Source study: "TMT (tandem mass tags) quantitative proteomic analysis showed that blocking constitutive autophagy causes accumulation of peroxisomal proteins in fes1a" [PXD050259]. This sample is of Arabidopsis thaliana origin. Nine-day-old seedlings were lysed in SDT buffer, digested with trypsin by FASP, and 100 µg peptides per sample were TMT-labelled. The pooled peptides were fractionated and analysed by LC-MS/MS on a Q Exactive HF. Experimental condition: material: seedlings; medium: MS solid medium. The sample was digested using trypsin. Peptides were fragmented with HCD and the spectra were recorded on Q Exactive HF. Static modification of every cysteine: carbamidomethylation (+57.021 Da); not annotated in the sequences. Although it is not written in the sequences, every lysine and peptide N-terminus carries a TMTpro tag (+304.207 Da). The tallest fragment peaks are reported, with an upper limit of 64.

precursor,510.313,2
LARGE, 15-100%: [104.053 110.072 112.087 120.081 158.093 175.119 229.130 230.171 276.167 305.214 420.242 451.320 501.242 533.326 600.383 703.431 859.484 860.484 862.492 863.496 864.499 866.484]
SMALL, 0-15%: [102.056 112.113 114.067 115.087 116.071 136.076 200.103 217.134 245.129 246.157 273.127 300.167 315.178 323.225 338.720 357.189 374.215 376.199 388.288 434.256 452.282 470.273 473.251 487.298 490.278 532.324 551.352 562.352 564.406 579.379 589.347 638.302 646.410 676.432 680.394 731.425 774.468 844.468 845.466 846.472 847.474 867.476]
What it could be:
* DILGAAR (confidence 99%)
Molecular formula: C38[13C]7H79N11[15N]2O13
Annotation:
- imm. R-NH3, 112.087
- y1-NH3, 158.093
- y1, 175.119
- internal GAA, 200.103
- y2-NH3, 229.130
- y2, 246.157
- y3-NH3, 300.167
- whole tag, 305.214
- y4-NH3, 357.189
- y4, 374.215
- b1, 420.242
- y5-NH3, 470.273
- y5, 487.298
- b2, 533.326
- y6, 600.383
- b3, 646.410
- b4, 703.431
- b5, 774.468